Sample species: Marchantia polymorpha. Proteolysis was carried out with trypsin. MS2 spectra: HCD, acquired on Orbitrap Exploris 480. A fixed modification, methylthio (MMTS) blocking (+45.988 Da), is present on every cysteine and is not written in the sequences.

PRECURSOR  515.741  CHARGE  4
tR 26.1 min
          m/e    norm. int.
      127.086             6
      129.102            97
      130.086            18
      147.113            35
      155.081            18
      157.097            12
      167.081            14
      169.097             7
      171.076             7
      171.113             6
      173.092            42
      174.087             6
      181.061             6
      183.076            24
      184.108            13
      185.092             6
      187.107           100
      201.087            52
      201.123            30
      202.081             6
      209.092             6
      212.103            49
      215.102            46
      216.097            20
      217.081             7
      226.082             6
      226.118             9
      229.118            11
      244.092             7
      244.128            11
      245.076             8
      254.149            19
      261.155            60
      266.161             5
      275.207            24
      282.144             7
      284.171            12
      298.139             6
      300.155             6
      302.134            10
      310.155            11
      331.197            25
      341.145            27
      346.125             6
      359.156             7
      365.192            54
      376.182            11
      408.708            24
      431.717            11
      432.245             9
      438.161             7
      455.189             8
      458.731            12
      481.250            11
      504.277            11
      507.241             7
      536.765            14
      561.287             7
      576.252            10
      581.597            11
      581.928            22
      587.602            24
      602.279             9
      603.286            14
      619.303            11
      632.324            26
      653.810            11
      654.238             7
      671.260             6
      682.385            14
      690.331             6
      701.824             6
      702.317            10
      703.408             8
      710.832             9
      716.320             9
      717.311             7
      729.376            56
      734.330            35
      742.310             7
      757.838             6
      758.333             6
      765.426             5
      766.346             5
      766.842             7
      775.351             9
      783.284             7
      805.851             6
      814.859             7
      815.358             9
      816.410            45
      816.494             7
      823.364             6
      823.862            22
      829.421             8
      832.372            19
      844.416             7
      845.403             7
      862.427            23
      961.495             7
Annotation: 147.113: y1 +K; 261.155: y2 +N; 376.182: y3 +D; 504.277: y4 +K; 619.303: y5 +D; 310.155: y5²⁺; 734.330: y6 +D; 862.427: y7 +K; 431.717: y7²⁺; 961.495: y8 +V; 481.250: y8²⁺; 603.286: y10²⁺ +DE; 653.810: y11²⁺ +T; 710.832: y12²⁺ +N; 775.351: y13²⁺ +E; 832.372: y14²⁺ +N; 587.602: y15³⁺ +P; 201.087: b2 +EA; 300.155: b3 +V; 129.102: y1-H2O; 130.086: y1-NH3; 244.128: y2-NH3; 359.156: y3-NH3; 602.279: y5-NH3; 716.320: y6-H2O; 844.416: y7-H2O; 845.403: y7-NH3; 536.765: y9-H2O²⁺; 701.824: y12-H2O²⁺; 702.317: y12-NH3²⁺; 766.346: y13-H2O²⁺; 766.842: y13-NH3²⁺; 823.364: y14-H2O²⁺; 823.862: y14-NH3²⁺; 183.076: b2-H2O; 282.144: b3-H2O; 173.092: a2; 341.145: internal PNE; 346.125: internal TDE; 455.189: internal PNEN; 671.260: internal PNENTD
Top candidate: EAVPNENTDEVKDDKDNK
Conf.: very strong
Mods: none | Molecular formula: C83H134N24O37 | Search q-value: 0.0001 | Observed mass: 2058.935 Da | Order not shown by the fragments: E1-A2, D9-E10
Likely co-fragmented peptide: DVSPAETPSK (2+), giving 215.102: b2; 302.134: b3; 331.197: y3; 432.245: y4; 561.287: y5; 632.324: y6; 729.376: y7; 816.410: y8